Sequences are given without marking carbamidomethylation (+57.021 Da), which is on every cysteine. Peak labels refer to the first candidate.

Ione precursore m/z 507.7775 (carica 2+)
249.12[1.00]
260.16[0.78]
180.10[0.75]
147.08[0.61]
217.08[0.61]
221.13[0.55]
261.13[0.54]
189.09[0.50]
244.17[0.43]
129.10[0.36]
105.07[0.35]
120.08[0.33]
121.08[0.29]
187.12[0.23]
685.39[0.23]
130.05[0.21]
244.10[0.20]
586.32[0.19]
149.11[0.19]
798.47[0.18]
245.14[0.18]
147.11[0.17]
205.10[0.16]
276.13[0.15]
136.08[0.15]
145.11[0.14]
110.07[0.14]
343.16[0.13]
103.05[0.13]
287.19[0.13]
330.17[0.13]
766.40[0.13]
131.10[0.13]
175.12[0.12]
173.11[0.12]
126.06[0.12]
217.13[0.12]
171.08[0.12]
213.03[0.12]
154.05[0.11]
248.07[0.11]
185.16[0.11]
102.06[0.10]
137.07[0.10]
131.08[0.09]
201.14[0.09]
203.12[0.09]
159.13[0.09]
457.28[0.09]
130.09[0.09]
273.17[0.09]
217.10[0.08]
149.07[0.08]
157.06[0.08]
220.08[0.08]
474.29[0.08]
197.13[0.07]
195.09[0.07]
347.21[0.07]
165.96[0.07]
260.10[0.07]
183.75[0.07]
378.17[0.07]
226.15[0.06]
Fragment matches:
| m/z | ion |
|---|---|
| 102.06 | imm(E) |
| 129.10 | y1-H2O |
| 130.09 | y1-NH3 |
| 147.11 | y1 |
| 189.09 | a2 |
| 217.08 | b2 |
| 244.17 | y2 |
| 330.17 | b3 |
| 457.28 | y4 |
| 586.32 | y5 |
| 685.39 | y6 |
| 798.47 | y7 |
Rank 1: SELVENVPK
Posterior probability: 0.99
Mods: none; Formula: C44H75N11O16; Precursor mass error: +1.1 ppm; Matched intensity: 23%; Bonds covered: 6 of 8; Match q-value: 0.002; Protein: NTMC2Type1.1 protein (NTMC2Type1.1, A0JJW9); Location: 349-357; Measured neutral mass: 1013.540 Da; Peptide ends: one end was not made by the enzyme

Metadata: Taxon: Physcomitrium patens. Experimental condition: material: protonema; treatment: low light; mixed genotypes: wild type background (plastid roGFP2 sensor line) and gr1 knockout. The digesting enzyme was trypsin. Run on Q Exactive, fragmented with HCD.